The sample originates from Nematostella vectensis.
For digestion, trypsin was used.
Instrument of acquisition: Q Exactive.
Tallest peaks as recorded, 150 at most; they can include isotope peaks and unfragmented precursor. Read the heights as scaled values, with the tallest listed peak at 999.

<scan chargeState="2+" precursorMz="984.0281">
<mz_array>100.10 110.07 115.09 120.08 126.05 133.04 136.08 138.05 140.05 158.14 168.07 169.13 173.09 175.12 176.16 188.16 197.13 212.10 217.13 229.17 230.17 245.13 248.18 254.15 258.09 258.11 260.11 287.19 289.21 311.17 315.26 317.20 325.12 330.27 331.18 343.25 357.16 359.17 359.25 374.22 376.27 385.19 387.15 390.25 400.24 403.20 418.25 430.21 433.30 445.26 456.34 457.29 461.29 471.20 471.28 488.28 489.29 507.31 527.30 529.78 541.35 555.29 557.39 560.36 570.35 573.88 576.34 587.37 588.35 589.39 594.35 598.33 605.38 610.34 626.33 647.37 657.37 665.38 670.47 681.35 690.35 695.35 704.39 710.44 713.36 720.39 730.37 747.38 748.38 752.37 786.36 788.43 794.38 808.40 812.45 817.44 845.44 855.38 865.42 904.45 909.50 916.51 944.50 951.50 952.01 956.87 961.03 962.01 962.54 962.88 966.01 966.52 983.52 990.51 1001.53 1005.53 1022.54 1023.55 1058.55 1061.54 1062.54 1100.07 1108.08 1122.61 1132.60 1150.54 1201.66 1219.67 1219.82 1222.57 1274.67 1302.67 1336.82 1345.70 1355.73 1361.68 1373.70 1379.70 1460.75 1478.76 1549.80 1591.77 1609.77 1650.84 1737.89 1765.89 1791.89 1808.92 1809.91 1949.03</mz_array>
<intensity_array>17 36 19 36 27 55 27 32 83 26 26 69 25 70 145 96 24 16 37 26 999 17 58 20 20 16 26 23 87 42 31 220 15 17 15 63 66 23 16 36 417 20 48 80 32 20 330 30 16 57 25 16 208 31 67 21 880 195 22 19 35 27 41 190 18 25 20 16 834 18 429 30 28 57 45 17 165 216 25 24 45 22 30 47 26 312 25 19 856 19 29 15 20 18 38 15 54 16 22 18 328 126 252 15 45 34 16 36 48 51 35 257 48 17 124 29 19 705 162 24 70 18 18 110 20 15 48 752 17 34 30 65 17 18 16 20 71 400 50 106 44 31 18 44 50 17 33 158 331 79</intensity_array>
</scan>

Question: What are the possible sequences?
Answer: (tmt)-STAVC(cam)PVGGPFASMK(tmt)
Estimated probability: 99%

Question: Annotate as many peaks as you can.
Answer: 120.08 immonium F, 133.04 immonium C(cam), 169.13 internal PV-CO, 173.09 internal TA, 197.13 internal PV, 212.10 internal GGP, 217.13 internal PF-CO, 230.17 cleaved tag, 245.13 internal PF, 254.15 internal PVG, 258.09 internal C(cam)P, 260.11 internal VC(cam), 289.21 a1, 311.17 internal PVGG, 317.20 b1, 357.16 internal VC(cam)P, 359.17 internal GGPF, 359.25 y1-NH3, 376.27 y1, 390.25 a2, 400.24 b2-H2O, 403.20 internal PFAS, 418.25 b2, 461.29 a3, 471.28 b3-H2O, 489.29 b3, 507.31 y2, 555.29 internal PVGGPF, 560.36 a4, 570.35 b4-H2O, 576.34 y3-H2O, 588.35 b4, 594.35 y3, 610.34 y10++, 647.37 y4-H2O, 665.38 y4, 681.35 y11-H2O++, 690.35 y11++, 720.39 a5, 730.37 b5-H2O, 748.38 b5, 812.45 y5, 817.44 a6, 845.44 b6, 909.50 y6, 916.51 a7, 944.50 b7, 966.52 y7, 1001.53 b8, 1005.53 y8-H2O, 1023.55 y8, 1058.55 b9, 1122.61 y9, 1201.66 y10-H2O, 1219.67 y10, 1274.67 a11, 1302.67 b11, 1361.68 y11-H2O, 1373.70 b12, 1379.70 y11, 1460.75 b13, 1478.76 y12, 1549.80 y13, 1591.77 b14, 1650.84 y14

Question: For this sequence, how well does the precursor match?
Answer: Computed m/z 984.0284, giving -0.3 ppm error.

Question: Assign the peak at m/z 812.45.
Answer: What appears at m/z 812.45 is y5, namely the last 5 residues (FASMK), charge 1+.

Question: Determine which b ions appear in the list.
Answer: b1, b2, b3, b4, b5, b6, b7, b8, b9, b11, b12, b13 and b14.